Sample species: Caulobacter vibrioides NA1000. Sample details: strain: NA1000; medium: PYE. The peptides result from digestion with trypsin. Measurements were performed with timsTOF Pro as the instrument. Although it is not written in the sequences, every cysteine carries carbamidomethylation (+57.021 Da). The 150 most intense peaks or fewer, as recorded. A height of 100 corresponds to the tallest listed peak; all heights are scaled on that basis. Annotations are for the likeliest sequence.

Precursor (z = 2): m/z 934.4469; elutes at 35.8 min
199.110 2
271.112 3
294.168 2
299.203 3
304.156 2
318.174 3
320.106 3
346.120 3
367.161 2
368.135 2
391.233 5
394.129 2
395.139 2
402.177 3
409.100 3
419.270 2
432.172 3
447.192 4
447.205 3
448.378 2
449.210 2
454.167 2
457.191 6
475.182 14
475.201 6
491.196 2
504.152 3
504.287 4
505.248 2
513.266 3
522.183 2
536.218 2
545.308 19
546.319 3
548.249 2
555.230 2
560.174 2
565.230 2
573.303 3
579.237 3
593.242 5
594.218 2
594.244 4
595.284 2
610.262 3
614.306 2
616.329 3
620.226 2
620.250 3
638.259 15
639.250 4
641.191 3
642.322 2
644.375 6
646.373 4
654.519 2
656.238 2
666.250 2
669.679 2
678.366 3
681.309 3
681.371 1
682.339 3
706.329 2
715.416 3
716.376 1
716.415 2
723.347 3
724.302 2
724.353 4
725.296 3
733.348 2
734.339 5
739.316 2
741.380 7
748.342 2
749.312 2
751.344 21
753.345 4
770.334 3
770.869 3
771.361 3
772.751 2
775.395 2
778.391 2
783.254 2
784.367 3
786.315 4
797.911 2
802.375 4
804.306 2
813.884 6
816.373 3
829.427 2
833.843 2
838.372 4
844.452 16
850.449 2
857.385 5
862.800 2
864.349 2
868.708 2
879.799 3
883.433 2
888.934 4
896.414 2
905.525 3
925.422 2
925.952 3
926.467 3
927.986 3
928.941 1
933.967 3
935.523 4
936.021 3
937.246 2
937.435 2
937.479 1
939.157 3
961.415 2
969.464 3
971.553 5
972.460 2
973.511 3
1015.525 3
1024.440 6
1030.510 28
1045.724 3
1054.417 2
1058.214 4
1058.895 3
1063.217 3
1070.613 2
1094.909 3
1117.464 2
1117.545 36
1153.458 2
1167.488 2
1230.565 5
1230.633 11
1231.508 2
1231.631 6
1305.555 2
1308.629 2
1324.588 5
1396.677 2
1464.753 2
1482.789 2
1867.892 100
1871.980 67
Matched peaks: 545.308 y4, 644.375 y5, 715.416 y6, 844.452 y7, 973.511 y8, 1030.510 y9, 1117.545 y10, 1230.633 y11, 1464.753 y13, 475.201 b5, 638.259 b6, 751.344 b7, 838.372 b8, 1024.440 b10, 724.353 y13-NH3^2, 457.191 b5-H2O, 620.250 b6-H2O, 733.348 b7-H2O, 1305.555 b13-H2O, 447.205 a5, 610.262 a6, 723.347 a7, 1867.892 precursor, 395.139 int(CAY), 716.415 y6+i, 1231.631 y11+i
Best match: GVSCAYISGEEAVEQIR
Chance of being right: 0.99
Chemical formula: C78H126N22O29S; Precursor error: +0.6 ppm; Organism: Caulobacter vibrioides; Neutral mass: 1866.879 Da; Stretches of unproven order: G1-C4, E14-R17